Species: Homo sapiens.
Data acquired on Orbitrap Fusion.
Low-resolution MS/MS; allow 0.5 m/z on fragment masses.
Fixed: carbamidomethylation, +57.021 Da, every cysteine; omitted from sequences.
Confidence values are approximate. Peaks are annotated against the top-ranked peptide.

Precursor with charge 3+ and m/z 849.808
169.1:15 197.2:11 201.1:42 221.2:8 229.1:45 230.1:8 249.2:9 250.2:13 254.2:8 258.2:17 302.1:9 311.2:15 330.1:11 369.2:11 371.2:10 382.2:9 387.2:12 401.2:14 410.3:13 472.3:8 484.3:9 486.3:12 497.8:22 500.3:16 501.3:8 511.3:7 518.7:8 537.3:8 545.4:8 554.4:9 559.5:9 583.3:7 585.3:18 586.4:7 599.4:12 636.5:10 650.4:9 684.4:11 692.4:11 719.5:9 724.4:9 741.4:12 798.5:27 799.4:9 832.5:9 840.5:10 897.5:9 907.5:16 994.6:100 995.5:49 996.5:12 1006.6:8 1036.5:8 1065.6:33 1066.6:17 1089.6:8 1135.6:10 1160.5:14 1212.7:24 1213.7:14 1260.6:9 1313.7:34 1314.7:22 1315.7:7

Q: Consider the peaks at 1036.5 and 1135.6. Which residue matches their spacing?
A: The spacing of 99.1 matches valine (V), whose residue mass is 99.1.

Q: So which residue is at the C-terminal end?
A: Lysine (K).

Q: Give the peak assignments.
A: y2 +VK(+8.01) 254.2, y4 +TE 484.3, y5 +T 585.3, y6 +V 684.4, y7 +N 798.5, y8 +V 897.5, y9 +P 994.6, y9 2+ 497.8, y10 +A 1065.6, y11 +F 1212.7, y12 +T 1313.7, y18 3+ 650.4, y22 2+ 1160.5, b2 +VE 229.1, b3 +T 330.1, b4 +G 387.2, b5 +V 486.3, b6 +L 599.4, b8 +K(+8.01)P 832.5, b10 +GM(+15.99) 1036.5, b10 2+ 518.7, b11 +V 1135.6, b4-H2O 369.2, a2 201.1, a3 302.1, y5 13C 586.4, y7 13C 799.4, y9 13C 995.5, y10 13C 1066.6, y11 13C 1213.7, y12 13C 1314.7

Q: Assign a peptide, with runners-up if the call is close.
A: VETGVLK(+8.01)PGM(+15.99)VVTFAPVNVTTEVK(+8.01)
Confidence: confident

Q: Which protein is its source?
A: Elongation factor 1-alpha 1 (EEF1A1, P68104), residues 267 to 290 (not unique: other genes encoding it, 1).